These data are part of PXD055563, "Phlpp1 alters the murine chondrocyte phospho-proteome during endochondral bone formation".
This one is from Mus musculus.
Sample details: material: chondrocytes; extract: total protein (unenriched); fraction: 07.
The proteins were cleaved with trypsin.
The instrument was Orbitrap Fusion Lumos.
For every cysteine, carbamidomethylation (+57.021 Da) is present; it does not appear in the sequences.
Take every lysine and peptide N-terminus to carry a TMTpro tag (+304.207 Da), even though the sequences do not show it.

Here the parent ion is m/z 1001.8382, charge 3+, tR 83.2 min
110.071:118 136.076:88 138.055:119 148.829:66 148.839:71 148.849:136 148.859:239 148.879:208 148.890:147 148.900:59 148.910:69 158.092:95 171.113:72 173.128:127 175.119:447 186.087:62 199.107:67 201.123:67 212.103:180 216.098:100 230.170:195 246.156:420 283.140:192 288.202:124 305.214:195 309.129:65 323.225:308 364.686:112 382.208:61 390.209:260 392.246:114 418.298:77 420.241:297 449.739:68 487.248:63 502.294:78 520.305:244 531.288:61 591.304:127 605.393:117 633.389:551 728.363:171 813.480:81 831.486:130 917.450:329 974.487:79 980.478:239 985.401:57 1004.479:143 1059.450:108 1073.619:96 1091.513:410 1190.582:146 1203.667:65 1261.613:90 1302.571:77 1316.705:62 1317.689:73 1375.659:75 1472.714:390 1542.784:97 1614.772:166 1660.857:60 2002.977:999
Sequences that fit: {"SQLPTLEQDGGTPNAVSSPGMSQELR": 0.99}
Modified residues: only the fixed ones; Elemental formula: C119[13C]7H208N34[15N]2O46S; Calculated mass: 3002.4940 Da; Intensity explained: 41%; Cleavages seen: 15 of 25; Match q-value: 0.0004; Protein: Transcriptional coactivator YAP1 (Yap1, P46938); Location: 335-360; Taxon: Mus musculus; Neutral mass: 3002.493 Da; Order not shown by the fragments: P4-T5, L6-E7, Q8-D9, G10-T12, P19-E24
Fragment annotation: 158.092 is y1-NH3 | 175.119 is y1 | 216.098 is GGT internal | 283.140 is PNA internal | 288.202 is y2 | 305.214 is whole tag | 382.208 is PNAV internal | 392.246 is b1 | 502.294 is b2-H2O | 520.305 is b2 | 605.393 is a3 | 633.389 is b3 | 813.480 is b5-H2O | 831.486 is b5 | 917.450 is y8 | 1004.479 is y9 | 1073.619 is b7 | 1091.513 is y10 | 1190.582 is y11 | 1261.613 is y12 | 1316.705 is b9 | 1375.659 is y13 | 1472.714 is y14